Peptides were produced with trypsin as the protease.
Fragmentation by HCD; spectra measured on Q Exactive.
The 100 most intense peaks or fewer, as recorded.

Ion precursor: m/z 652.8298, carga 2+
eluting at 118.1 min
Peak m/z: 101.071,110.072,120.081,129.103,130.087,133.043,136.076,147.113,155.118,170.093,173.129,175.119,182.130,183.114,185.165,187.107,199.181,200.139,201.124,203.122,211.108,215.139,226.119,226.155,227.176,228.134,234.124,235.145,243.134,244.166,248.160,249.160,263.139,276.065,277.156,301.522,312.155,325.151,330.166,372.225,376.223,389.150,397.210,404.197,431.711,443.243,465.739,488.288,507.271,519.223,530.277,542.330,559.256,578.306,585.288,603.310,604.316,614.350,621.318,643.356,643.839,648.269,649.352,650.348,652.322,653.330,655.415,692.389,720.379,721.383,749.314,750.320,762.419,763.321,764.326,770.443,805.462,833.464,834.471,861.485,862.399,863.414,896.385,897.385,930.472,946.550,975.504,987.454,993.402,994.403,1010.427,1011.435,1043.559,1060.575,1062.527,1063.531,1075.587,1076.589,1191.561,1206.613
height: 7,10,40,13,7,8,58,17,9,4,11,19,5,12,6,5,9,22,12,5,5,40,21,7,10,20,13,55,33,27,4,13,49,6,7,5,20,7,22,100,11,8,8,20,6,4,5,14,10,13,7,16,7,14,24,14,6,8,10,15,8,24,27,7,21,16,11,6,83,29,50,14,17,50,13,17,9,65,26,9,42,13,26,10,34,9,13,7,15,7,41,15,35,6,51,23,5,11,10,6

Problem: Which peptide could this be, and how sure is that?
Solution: LESLVC[+57.0215]DVVDR
Posterior probability: 0.99

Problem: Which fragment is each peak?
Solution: 175.119 is y1 | 488.288 is y4 | 603.310 is y5 | 862.399 is y7 | 431.711 is y7^2 | 975.504 is y8 | 1062.527 is y9 | 1191.561 is y10 | 243.134 is b2 | 330.166 is b3 | 443.243 is b4 | 585.288 is y5-H2O | 312.155 is b3-H2O | 215.139 is a2 | 133.043 is C(cam) immonium | 604.316 is y5 13C | 1063.531 is y9 13C
Apparently also in the isolation window: VQAHAAAALINFTEDC[+57.0215]PK (3+), giving 147.113 is y1 | 228.134 is b2 | 244.166 is y2 | 404.197 is y3 | 507.271 is b5 | 519.223 is y4 | 578.306 is b6 | 648.269 is y5 | 720.379 is b8 | 749.314 is y6 | 833.464 is b9 | 896.385 is y7 | 946.550 is b10 | 1010.427 is y8